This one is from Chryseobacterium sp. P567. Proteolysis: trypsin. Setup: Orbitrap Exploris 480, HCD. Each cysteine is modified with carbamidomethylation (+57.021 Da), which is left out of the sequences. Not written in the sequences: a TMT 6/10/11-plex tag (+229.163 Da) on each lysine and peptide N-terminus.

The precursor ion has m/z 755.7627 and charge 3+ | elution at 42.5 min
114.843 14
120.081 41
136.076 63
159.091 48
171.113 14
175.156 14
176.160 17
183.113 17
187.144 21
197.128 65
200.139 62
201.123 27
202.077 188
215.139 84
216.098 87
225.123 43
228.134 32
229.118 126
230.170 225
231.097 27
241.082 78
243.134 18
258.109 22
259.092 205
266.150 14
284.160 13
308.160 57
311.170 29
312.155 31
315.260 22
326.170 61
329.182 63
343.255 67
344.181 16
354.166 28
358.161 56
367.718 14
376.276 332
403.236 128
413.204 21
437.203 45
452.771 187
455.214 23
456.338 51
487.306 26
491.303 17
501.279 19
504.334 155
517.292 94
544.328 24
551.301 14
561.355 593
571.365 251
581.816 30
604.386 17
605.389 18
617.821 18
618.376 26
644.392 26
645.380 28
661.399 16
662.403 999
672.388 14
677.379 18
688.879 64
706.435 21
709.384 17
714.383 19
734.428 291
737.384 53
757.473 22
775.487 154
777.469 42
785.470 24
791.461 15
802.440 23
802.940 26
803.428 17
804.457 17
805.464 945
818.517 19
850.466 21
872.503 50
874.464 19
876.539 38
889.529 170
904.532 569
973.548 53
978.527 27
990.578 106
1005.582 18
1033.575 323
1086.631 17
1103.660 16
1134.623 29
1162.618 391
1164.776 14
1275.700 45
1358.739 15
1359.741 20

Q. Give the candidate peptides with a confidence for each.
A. IIDYAVEELTNITGQK
Probability: 99%

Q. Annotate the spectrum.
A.
y1 376.28
y2 504.33
y3 561.36
y4 662.40
y5 775.49
y6 889.53
y7 990.58
y8 1103.66
b1 343.26
b2 456.34
b3 571.37
b4 734.43
b5 805.46
b6 904.53
b7 1033.58
b8 1162.62
b9 1275.70
y2-NH3 487.31
y3-NH3 544.33
y4-H2O 644.39
y4-NH3 645.38
y5-H2O 757.47
y6-NH3 872.50
y7-NH3 973.55
y8-NH3 1086.63
b10-H2O 1358.74
a1 315.26
a4 706.44
a5 777.47
a6 876.54
a7 1005.58
a8 1134.62
internal-AV 171.11
internal-LT-CO 187.14
internal-LT-H2O 197.13
internal-NI-CO 200.14
internal-ID-CO 201.12
internal-LT 215.14
internal-TN 216.10
internal-EL-H2O 225.12
internal-NI 228.13
internal-ID 229.12
internal-EE-CO 231.10
internal-EE-H2O 241.08
internal-EL 243.13
internal-EE 259.09
internal-LTN-H2O 311.17
internal-ELT-H2O 326.17
internal-LTN 329.18
internal-ELT 344.18
internal-VEE 358.16
imm Y 136.08
cleaved tag 230.17
b10-H2O 13C 1359.74

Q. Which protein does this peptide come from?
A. Large ribosomal subunit protein uL5 (rplE, A0A1Z3W7G2, Chryseobacterium indologenes), residues 52 to 67; the same sequence is also encoded elsewhere (other genes: 1).

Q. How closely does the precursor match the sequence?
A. We calculate m/z 755.7629, so the error is -0.3 ppm.